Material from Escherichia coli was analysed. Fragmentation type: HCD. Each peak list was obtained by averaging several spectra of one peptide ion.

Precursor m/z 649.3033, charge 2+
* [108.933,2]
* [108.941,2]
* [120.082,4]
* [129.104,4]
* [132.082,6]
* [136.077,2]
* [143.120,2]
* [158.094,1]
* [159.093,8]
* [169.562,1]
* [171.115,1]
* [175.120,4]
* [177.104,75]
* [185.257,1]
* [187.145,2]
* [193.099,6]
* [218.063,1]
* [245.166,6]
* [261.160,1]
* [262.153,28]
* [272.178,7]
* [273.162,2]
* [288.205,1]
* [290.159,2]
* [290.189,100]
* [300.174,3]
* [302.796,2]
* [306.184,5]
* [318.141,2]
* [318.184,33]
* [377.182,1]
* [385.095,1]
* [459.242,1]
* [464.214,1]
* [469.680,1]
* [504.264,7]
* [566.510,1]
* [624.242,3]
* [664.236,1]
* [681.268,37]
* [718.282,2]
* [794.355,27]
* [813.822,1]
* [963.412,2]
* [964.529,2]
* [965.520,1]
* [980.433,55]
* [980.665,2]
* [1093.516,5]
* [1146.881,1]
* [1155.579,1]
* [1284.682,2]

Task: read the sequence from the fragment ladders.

The precursor is at m/z 649.3033, its charge is 2+, and its neutral mass is 1296.592 Da.

From a start of water plus a proton (19.018), the y ions read from the C-terminal end:
y1 175.120: +156.102 = R
y2 262.153: +87.033 = S
y3 377.182: +115.029 = D
y4 464.214: +87.032 = S
y ion 624.242: +160.028 = a gap, perhaps C + G
y ion 681.268: +57.026 = G
y ion 794.355: +113.087 = L/I
y ion 980.433: +186.078 = W
y ion 1093.516: +113.083 = L/I
Gap from the last y ion to MH+: 204.08 = a gap, perhaps F + G

b series (read from the N-terminus; start 1.007, a proton):
b ion 318.184: +317.177 = a stretch that the mass alone does not identify
b ion 504.264: +186.080 = W

Result: [204.08]LWLG[160.028]SDSR, incomplete where a mass is shown. L = Leu or Ile.

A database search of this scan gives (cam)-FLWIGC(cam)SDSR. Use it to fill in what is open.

(cam)-F accounts for the 204.08 gap (calc. 204.090).
C(cam) accounts for the 160.028 gap (calc. 160.031).
The peptide's calculated mass is 1296.592 Da.

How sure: almost certain, 99%
Fragment matches:
- 120.082: Imm-F
- 143.120: int IG-CO
- 158.094: y1-NH3
- 159.093: Imm-W
- 171.115: int IG
- 175.120: y1
- 177.104: a1
- 218.063: int GC(cam)
- 262.153: y2
- 290.189: a2
- 300.174: b2-H2O
- 318.184: b2
- 377.182: y3
- 464.214: y4
- 504.264: b3
- 624.242: y5
- 664.236: y6-NH3
- 681.268: y6
- 794.355: y7
- 963.412: y8-NH3
- 980.433: y8
- 1093.516: y9